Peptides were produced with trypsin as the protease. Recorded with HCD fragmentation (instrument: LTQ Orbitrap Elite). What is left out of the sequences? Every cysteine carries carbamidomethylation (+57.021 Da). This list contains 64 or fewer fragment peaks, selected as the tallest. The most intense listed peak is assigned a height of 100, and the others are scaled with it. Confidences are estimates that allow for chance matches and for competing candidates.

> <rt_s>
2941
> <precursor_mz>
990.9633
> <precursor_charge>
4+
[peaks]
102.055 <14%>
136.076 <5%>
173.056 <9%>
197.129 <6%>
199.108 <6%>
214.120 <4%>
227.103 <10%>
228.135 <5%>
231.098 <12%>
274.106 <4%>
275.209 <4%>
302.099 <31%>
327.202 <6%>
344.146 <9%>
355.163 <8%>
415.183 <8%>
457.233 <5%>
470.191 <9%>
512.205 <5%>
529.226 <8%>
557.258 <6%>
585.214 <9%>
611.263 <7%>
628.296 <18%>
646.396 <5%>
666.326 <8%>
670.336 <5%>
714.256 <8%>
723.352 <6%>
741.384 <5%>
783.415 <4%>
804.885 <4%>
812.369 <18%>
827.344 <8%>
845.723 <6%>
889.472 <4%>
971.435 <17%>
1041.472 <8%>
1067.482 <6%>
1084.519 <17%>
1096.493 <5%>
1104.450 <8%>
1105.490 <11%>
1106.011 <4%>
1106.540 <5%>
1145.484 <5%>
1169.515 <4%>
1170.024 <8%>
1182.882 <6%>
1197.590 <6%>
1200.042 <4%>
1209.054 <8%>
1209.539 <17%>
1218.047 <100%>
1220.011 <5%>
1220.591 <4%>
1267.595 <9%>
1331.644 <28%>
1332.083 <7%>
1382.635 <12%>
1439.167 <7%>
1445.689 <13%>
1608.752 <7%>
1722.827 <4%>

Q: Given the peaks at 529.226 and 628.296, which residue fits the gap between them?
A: The two peaks differ by 99.070; this matches valine (V), residue mass 99.068.

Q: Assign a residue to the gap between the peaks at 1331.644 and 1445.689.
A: Difference 114.045, in line with asparagine (N) (residue mass 114.043).

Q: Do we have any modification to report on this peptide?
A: None.

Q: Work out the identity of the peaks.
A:
y(2)+	275.209
y(5)+	646.396
y(7)+	889.472
y(11)+	1331.644
y(11)++	666.326
y(12)+	1445.689
y(12)++	723.352
y(13)+	1608.752
y(13)++	804.885
y(19)++	1169.515
y(20)++	1218.047
y(20)+++	812.369
y(21)++	1267.595
y(23)++	1382.635
y(24)++	1439.167
y(30)+++	1182.882
y(31)+++	1220.591
b(2)+	173.056
b(3)+	302.099
b(4)+	415.183
b(5)+	529.226
b(6)+	628.296
b(7)+	741.384
b(9)+	971.435
b(10)+	1084.519
b(11)+	1197.590
y(18)-NH3++	1096.493
y(20)-H2O++	1209.054
y(20)-NH3++	1209.539
b(5)-NH3+	512.205
b(6)-NH3+	611.263
b(10)-NH3+	1067.482
a(3)+	274.106
int VP	197.129
int PE-CO	199.108
int NV	214.120
int PE	227.103
int LN	228.135
int TE	231.098
int LNV	327.202
int LDD	344.146
int PEQ	355.163
int LDDI	457.233
int PEQD	470.191
int PEQDD	585.214
int PEQDDE	714.256
imm E	102.055
imm Y	136.076
y(19)++ isotope	1170.024

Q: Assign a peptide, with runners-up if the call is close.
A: DGELNVLDDILTEVPEQDDELYNPESEQDKNEKK
Certainty: 0.99

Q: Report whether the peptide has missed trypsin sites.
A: 2: after K30 and K33.

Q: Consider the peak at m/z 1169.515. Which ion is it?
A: The annotation at m/z 1169.515 is y(19)++, which stands for the last 19 residues (EQDDELYNPESEQDKNEKK), charge 2+.